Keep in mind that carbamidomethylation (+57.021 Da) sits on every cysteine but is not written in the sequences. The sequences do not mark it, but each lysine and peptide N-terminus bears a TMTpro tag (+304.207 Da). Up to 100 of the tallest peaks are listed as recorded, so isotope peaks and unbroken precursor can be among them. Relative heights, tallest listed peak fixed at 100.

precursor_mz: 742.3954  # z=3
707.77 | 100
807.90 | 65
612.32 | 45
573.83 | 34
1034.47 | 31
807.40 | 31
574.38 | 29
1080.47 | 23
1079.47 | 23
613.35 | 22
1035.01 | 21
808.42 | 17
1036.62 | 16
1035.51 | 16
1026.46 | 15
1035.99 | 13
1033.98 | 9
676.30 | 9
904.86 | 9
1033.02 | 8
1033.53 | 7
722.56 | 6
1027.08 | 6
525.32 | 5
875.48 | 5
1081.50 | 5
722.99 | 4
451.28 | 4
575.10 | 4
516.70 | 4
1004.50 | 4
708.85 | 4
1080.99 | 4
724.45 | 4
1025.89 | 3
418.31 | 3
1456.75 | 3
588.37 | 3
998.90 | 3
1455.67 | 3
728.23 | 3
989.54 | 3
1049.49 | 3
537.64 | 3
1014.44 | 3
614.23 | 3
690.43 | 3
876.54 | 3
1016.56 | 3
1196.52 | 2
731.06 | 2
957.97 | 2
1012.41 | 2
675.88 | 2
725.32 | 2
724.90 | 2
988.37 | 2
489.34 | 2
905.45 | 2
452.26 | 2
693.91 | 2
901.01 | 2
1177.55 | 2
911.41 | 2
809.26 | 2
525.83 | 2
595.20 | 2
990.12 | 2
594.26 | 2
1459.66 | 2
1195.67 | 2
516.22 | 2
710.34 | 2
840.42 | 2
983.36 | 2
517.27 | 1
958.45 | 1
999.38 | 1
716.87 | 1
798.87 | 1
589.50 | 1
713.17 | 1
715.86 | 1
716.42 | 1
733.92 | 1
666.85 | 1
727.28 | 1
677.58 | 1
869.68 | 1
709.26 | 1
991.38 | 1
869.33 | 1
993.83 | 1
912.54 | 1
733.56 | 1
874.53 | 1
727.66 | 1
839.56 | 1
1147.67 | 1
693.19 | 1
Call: IAVSAERDPAALDWGGHR
Reliability: near certain, 99%
Next best: -
Modified residues: only the fixed ones
Calculated monoisotopic mass: 2224.1674 Da
From protein: NAD-dependent glyceraldehyde-3-phosphate dehydrogenase (KY5_7208, A0A291QL37)
Protein positions: 75-92
Measured neutral mass: 2224.164 Da
Order not fixed by the main ion series: S4-E6, R7-D8, P9-D13, W14-H17
Assignments: 418.31 b1 | 489.34 b2 | 573.83 b8++ | 588.37 b3 | 589.50 b3 isotope | 612.32 y5 | 613.35 y5 isotope | 676.30 y12++ | 807.90 b13++ | 875.48 b6 | 876.54 b6 isotope | 904.86 y17++ | 1026.46 b17++ | 1079.47 y10

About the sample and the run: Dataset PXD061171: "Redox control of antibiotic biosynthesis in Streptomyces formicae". The sample originates from Streptomyces formicae. Sample conditions: material: whole-cell biomass; medium: SFM agar; time: 5 days growth. Peptides were generated by digestion with trypsin. Mass spectrometer Orbitrap Eclipse, fragmentation CID. Fragment m/z values are accurate only to about 0.5.